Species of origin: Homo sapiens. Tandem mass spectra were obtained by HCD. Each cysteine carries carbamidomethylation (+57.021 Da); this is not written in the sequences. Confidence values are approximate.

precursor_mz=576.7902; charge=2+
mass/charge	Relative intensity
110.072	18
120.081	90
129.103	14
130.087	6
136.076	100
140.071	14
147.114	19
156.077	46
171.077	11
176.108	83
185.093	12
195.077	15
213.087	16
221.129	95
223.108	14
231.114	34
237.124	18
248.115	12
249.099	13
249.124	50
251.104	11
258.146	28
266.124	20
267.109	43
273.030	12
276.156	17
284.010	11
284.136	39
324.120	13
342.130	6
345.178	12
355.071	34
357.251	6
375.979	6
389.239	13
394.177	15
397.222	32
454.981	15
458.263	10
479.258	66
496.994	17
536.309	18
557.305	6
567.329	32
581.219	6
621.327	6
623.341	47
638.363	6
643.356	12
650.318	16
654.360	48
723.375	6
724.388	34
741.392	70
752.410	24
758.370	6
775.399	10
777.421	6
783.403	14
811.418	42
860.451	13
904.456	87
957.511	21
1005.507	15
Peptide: FTYSSGLIQH [very strong, 99%]
Modified residues: none; Precursor error: +4.1 ppm; Bonds covered: 8 of 9; Protein: Zinc finger protein 3 (ZNF3, P17036); Position in protein: 377-386; Species: Homo sapiens; Precursor neutral mass: 1151.566 Da; Order taken from the database: G6-L7
Peaks accounted for: 156.077 y1+ +H; 284.136 y2+ +Q; 397.222 y3+ +I; 567.329 y5+ +GL; 654.360 y6+ +S; 741.392 y7+ +S; 904.456 y8+ +Y; 1005.507 y9+ +T; 249.124 b2+ +FT; 266.124 y2-H2O+; 267.109 y2-NH3+; 723.375 y7-H2O+; 231.114 b2-H2O+; 394.177 b3-H2O+; 221.129 a2+; 223.108 internal YS-CO; 251.104 internal YS; 258.146 internal SGL; 345.178 internal SSGL; 110.072 Imm-H; 120.081 Imm-F; 136.076 Imm-Y